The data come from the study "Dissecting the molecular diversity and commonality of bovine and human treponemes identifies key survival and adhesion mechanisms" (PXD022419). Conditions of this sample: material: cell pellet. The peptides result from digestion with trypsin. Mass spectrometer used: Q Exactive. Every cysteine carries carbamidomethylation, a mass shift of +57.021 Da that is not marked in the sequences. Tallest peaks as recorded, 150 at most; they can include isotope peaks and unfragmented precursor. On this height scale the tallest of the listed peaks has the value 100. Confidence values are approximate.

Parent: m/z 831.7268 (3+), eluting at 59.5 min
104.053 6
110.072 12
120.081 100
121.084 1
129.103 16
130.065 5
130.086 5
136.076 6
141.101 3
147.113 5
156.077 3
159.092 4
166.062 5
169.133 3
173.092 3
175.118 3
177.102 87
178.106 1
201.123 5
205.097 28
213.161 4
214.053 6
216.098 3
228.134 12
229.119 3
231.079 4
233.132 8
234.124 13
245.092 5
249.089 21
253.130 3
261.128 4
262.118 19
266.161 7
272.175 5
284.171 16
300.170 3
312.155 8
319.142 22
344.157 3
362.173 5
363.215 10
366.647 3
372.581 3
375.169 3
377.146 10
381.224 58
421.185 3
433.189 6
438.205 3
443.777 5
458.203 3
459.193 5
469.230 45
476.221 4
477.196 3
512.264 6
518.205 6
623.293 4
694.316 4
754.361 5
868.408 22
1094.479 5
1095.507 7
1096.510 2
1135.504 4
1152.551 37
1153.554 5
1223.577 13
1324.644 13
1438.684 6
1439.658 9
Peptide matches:
- GFNFDLTM[+15.9949]INTAGNINNQMPHK, probability 0.99
Modified residues: oxidation on M8
Theoretical neutral mass: 2492.1577 Da
Precursor error: +0.4 ppm
Explained intensity: 78%
Measured neutral mass: 2492.159 Da
Order taken from the database: G1-F2, F4-L6, T7-I9, G13-I15, N17-Q18
Peak assignments:
- 147.113: y1
- 284.171: y2
- 381.224: y3
- 512.264: y4
- 754.361: y6
- 868.408: y7
- 1152.551: y10
- 1223.577: y11
- 1324.644: y12
- 1438.684: y13
- 205.097: b2
- 319.142: b3
- 694.316: b6
- 129.103: y1-H2O
- 130.086: y1-NH3
- 266.161: y2-H2O
- 363.215: y3-H2O
- 623.293: y5-NH3
- 312.155: y5-NH3(2+)
- 177.102: a2
- 173.092: int TA
- 201.123: int DL-CO
- 216.098: int NT
- 228.134: int IN
- 229.119: int DL
- 231.079: int TM[+15.9949]-H2O
- 233.132: int M[+15.9949]I-CO
- 234.124: int FN-CO
- 249.089: int TM[+15.9949]
- 261.128: int M[+15.9949]I
- 262.118: int FN
- 344.157: int NTAG
- 362.173: int LTM[+15.9949]
- 375.169: int M[+15.9949]IN
- 377.146: int NFD
- 104.053: imm. M
- 110.072: imm. H
- 120.081: imm. F
- 121.084: imm. F iso1
- 178.106: a2 iso1
- 1153.554: y10 iso1